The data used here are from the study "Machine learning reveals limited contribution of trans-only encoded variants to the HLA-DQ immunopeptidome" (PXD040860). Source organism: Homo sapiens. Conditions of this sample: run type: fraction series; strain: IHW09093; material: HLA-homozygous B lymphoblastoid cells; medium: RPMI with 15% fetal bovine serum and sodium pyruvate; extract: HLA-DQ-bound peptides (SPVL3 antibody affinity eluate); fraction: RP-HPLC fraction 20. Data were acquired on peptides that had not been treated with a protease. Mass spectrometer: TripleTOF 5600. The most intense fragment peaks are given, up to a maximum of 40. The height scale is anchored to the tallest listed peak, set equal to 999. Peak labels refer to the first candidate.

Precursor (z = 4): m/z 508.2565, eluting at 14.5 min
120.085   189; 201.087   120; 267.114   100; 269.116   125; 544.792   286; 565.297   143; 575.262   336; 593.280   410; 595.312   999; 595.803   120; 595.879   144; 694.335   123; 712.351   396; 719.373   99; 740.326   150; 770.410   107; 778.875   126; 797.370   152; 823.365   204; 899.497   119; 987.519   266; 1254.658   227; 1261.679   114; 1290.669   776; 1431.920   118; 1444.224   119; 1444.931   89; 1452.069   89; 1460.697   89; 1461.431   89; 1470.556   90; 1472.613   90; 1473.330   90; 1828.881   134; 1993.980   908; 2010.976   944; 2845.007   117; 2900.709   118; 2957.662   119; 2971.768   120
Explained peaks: 987.519 y8, 544.792 y9²⁺ +T, 595.312 y10²⁺ +T, 1290.669 y11 +T, 719.373 y12²⁺ +F, 593.280 b5, 740.326 b6 +F, 770.410 y6-NH3, 575.262 b5-H2O, 823.365 b7-H2O, 712.351 a6, 201.087 internal AE
Leading candidate: ERGYSFTTTAEREIVRD
Certainty: good, 90%
Monoisotopic mass: 2028.9865 Da | Precursor error: +5.1 ppm | Matched intensity: 45% | Bonds covered: 5 of 16 | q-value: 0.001